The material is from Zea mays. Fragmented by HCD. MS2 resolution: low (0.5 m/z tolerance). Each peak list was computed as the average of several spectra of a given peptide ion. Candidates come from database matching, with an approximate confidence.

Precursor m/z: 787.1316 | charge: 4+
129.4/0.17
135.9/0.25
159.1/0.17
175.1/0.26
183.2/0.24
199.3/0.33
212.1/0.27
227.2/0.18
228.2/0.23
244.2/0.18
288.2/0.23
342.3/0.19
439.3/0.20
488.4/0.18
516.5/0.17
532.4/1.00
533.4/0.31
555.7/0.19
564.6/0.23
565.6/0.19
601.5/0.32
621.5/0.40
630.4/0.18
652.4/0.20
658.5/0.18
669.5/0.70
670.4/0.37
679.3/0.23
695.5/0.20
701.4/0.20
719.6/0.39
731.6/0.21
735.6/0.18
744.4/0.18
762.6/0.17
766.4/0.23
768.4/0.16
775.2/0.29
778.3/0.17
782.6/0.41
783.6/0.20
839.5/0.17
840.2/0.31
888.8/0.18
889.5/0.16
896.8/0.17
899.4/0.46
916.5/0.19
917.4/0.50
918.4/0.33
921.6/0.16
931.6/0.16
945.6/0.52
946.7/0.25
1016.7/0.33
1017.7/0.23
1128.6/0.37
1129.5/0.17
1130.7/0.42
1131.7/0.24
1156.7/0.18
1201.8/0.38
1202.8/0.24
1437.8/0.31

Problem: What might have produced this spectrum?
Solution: DTM(ox)EHASEPNLNLESFLANAYLHPIFR
Confidence: almost certain

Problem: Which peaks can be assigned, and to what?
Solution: 532.4 y4 | 669.5 y5 | 945.6 y7 | 917.4 b8 | 899.4 b8-H2O | 1130.7 y9 | 782.6 y6 | 621.5 b11++ | 1201.8 y10 | 670.4 y5 13C | 1128.6 b10 | 1016.7 y8 | 918.4 b8 13C | 601.5 y10++ | 533.4 y4 13C | 775.2 y13++ | 175.1 y1 | 946.7 y7 13C | 1131.7 y9 13C | 1202.8 y10 13C | 1017.7 y8 13C | 731.6 y12++ | 783.6 y6 13C | 701.4 b6 | 652.4 y5-NH3 | 916.5 b16++ | 839.5 y14++ | 1129.5 b10 13C | 889.5 a8

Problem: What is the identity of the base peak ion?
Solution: That's y4 at m/z 532.4, in other words the last 4 residues (PIFR), charge 1+.

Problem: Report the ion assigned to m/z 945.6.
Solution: What appears at m/z 945.6 is y7, namely the last 7 residues (YLHPIFR), charge 1+.